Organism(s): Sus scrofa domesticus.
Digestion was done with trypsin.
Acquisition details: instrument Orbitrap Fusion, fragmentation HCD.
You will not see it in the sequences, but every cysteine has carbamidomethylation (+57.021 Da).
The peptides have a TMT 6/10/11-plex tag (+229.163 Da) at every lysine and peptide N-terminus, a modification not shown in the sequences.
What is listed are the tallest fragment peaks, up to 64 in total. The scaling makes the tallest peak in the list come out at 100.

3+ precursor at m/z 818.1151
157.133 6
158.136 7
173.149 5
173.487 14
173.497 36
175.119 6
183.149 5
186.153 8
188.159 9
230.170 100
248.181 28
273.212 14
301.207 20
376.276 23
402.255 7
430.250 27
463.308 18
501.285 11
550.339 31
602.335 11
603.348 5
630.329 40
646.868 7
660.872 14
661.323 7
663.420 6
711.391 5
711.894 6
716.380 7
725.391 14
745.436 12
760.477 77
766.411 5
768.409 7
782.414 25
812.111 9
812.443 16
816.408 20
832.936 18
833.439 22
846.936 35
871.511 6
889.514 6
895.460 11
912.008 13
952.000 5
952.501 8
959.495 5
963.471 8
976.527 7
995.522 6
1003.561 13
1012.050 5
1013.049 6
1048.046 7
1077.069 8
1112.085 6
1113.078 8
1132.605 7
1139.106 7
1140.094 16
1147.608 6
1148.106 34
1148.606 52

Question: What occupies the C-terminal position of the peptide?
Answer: The residue is lysine (K).

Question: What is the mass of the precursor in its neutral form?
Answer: Subtract 1.00728 from the m/z and multiply the result by 3: 2451.323 Da.

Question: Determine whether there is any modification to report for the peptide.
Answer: No, nothing to report.

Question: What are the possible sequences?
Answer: AEAEWFKENEPLSSK - firm, 99%

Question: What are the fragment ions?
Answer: 230.170: intact tag | 273.212: a1 | 301.207: b1 | 376.276: y1 | 402.255: a2 | 430.250: b2 | 463.308: y2 | 501.285: b3 | 550.339: y3 | 602.335: a4 | 630.329: b4 | 660.872: b7++ | 663.420: y4 | 716.380: b8-H2O++ | 725.391: b8++ | 745.436: y9++ | 760.477: y5 | 782.414: b9++ | 812.111: precursor-H2O+++ | 812.443: precursor-NH3+++ | 816.408: b5 | 846.936: b10++ | 871.511: y6-H2O | 889.514: y6 | 895.460: b11++ | 912.008: y11++ | 952.000: b12++ | 952.501: b12++ M+1 | 963.471: b6 | 976.527: y12++ | 995.522: b13++ | 1003.561: y7 | 1012.050: y13++ | 1132.605: y8

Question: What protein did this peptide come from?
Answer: Titin (A0A480SN35), residues 7804 to 7818; it is shared, with other genes numbering 18.

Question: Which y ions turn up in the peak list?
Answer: y1, y2, y3, y4, y5, y6, y7, y8, y9, y11, y12 and y13.